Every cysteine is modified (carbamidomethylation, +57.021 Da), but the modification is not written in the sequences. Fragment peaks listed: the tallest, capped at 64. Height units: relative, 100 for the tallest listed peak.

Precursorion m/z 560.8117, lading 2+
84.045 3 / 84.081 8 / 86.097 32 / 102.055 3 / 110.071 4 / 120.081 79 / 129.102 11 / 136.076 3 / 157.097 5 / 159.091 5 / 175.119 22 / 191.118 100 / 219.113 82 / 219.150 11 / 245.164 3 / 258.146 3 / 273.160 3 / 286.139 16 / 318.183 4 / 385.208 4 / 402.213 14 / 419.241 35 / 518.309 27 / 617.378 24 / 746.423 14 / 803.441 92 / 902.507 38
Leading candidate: AFVGEVVPFR
Confidence in the match: 99%
Runners-up: none found
Modifications: none
Formula: C54H81N13O13
Precursor mass error: +1.0 ppm
Share of listed intensity explained: 89%
Bonds covered: 7 of 9
Residues whose order the peaks leave open: A1-F2, P8-F9
Ions assigned: a2 = 191.118 | y7 = 803.441 | b2 = 219.113 | Imm-F = 120.081 | y8 = 902.507 | y3 = 419.241 | y4 = 518.309 | y5 = 617.378 | y1 = 175.119 | int VGE = 286.139 | y3-NH3 = 402.213 | y6 = 746.423 | int VG-CO = 129.102 | int VG = 157.097 | int VGEV = 385.208 | b3 = 318.183 | Imm-E-H2O = 84.045 | Imm-E = 102.055

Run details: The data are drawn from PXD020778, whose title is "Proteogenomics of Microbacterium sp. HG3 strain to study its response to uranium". The sample material stems from Microbacterium sp. Sample details: strain: HG3. Proteins were proteolysed with trypsin. Mass spectrometer: Q Exactive HF.